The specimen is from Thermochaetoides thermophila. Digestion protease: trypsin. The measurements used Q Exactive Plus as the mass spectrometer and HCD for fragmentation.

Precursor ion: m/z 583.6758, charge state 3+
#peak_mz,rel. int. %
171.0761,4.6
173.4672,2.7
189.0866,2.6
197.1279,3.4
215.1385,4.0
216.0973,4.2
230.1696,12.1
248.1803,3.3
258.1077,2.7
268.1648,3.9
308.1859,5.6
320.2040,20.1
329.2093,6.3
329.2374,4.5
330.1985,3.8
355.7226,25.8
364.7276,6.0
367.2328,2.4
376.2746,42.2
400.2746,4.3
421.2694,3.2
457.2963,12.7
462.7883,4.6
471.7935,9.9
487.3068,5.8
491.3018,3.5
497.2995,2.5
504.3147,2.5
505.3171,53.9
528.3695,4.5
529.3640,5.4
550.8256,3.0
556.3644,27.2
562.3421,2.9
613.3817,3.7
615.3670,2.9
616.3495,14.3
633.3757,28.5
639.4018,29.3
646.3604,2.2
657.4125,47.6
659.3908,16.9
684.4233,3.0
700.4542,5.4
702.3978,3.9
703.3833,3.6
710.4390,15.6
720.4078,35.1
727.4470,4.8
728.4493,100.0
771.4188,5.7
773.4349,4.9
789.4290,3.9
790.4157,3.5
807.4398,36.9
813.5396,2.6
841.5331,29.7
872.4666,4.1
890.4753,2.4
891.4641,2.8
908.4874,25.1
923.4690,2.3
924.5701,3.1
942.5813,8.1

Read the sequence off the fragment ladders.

Precursor (3+) at m/z 583.6758: neutral mass 1748.006 Da.

Here is the y series, read from the C-terminus and starting from water plus a proton (19.018):
y1 376.2746: +357.2568 = K(+229.16)
y2 505.3171: +129.0425 = E
y3 633.3757: +128.0586 = Q
y4 720.4078: +87.0321 = S
y5 807.4398: +87.0320 = S
y6 908.4874: +101.0476 = T
From the last y ion to the whole peptide (MH+): 840.53 = an unread stretch

The b ions, taken from the N-terminus, build up from a proton (1.007):
b1 329.2374: +328.2301 = V with the terminal +229.16
b2 400.2746: +71.0372 = A
b3 457.2963: +57.0217 = G
b4 556.3644: +99.0681 = V
b5 657.4125: +101.0481 = T
b6 728.4493: +71.0368 = A
b7 841.5331: +113.0838 = L/I
b8 942.5813: +101.0482 = T

The spectrum matches [+229.1629]-VAGVTALTSSQEK[+229.1629], whose calculated mass is 1748.009 Da. The ladders do not distinguish L from I.

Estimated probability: 99%
Annotation:
* 171.08 = internal-TS-H2O
* 189.09 = internal-TS
* 197.13 = internal-LT-H2O
* 215.14 = internal-LT
* 216.10 = internal-SQ
* 230.17 = intact tag
* 258.11 = internal-QE
* 308.19 = y3-H2O++
* 329.24 = b1
* 376.27 = y1
* 400.27 = b2
* 457.30 = b3
* 487.31 = y2-H2O
* 505.32 = y2
* 528.37 = a4
* 556.36 = b4
* 615.37 = y3-H2O
* 616.35 = y3-NH3
* 633.38 = y3
* 639.40 = b5-H2O
* 657.41 = b5
* 700.45 = a6
* 702.40 = y4-H2O
* 703.38 = y4-NH3
* 710.44 = b6-H2O
* 720.41 = y4
* 728.45 = b6
* 789.43 = y5-H2O
* 790.42 = y5-NH3
* 807.44 = y5
* 813.54 = a7
* 841.53 = b7
* 890.48 = y6-H2O
* 891.46 = y6-NH3
* 908.49 = y6
* 924.57 = b8-H2O
* 942.58 = b8